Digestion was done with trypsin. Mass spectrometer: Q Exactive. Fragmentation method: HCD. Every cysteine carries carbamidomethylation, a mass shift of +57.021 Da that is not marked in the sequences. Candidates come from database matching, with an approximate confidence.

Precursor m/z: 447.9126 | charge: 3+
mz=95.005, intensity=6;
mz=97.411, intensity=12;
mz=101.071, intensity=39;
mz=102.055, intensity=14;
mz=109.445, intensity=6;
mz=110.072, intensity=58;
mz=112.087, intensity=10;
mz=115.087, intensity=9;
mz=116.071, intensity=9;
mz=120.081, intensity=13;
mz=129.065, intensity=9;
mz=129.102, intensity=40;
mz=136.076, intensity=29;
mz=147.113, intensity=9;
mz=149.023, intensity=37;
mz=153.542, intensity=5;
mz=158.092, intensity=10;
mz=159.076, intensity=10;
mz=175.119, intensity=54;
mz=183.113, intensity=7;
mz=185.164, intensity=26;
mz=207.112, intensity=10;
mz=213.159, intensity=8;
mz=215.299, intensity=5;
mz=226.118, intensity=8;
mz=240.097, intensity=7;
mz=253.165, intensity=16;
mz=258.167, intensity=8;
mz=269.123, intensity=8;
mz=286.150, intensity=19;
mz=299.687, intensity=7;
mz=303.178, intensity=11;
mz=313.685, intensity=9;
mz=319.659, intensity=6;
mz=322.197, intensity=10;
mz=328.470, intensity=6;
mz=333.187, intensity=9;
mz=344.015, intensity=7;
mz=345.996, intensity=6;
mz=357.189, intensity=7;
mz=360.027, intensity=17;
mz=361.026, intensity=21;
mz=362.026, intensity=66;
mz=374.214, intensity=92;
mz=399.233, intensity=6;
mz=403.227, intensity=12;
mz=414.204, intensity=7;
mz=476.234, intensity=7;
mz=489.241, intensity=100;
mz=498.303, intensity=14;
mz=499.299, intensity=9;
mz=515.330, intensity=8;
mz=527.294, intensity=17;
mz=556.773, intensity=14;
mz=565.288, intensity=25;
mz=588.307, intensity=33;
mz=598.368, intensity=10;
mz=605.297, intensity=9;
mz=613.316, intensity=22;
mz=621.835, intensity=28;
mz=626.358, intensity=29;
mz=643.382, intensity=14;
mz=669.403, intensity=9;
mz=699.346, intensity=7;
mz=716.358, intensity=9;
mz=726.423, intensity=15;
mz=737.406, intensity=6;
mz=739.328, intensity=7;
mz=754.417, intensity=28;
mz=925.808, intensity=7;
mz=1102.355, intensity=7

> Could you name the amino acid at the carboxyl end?
Arginine, R.

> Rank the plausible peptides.
VLREQQVDAQR
Confidence in the match: near certain, 99%

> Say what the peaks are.
489.241: y4; 374.214: y3; 175.119: y1; 101.071: imm. Q; 588.307: y5; 626.358: b5; 754.417: b6; 621.835: y10^2; 185.164: a2; 565.288: y9^2; 613.316: y10-NH3^2; 286.150: y2-NH3; 527.294: int. LREQ; 726.423: a6; 102.055: imm. E; 556.773: y9-NH3^2; 498.303: b4; 303.178: y2; 112.087: imm. R-NH3; 598.368: a5; 158.092: y1-NH3; 716.358: y6; 313.685: b5^2; 213.159: b2; 357.189: y3-NH3; 414.204: y7-NH3^2; 699.346: y6-NH3; 399.233: int. LRE

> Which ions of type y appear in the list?
y1, y2, y3, y4, y5, y6, y9 and y10.

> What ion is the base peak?
m/z: 489.241 | Ion: y4 | Description: the last 4 residues (DAQR), charge 1+

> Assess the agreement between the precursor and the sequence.
-0.1 ppm, based on a calculated m/z of 447.9126.